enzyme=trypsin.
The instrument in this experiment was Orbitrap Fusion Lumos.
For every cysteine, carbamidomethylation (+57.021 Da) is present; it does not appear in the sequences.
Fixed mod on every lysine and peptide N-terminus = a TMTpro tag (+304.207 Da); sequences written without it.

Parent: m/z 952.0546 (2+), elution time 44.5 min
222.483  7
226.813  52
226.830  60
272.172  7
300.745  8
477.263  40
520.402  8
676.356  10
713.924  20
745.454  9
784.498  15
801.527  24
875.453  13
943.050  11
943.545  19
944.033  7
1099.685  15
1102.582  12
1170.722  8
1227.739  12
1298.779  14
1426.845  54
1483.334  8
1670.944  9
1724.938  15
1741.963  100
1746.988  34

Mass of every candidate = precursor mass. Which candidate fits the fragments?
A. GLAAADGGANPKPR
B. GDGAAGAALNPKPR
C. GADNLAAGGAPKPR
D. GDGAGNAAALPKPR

Answer: B
Looking at matched b and y ions, we get 3 for A, 12 for B, 3 for C and 7 for D.

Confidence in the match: very strong
What each peak is: 272.172 [y2], 477.263 [b2], 676.356 [b5], 713.924 [y12++], 784.498 [y4-NH3], 801.527 [y4], 875.453 [b8], 943.050 [p-H2O++], 943.545 [p-NH3++], 1099.685 [y7], 1102.582 [b10], 1170.722 [y8], 1227.739 [y9], 1298.779 [y10], 1426.845 [y12]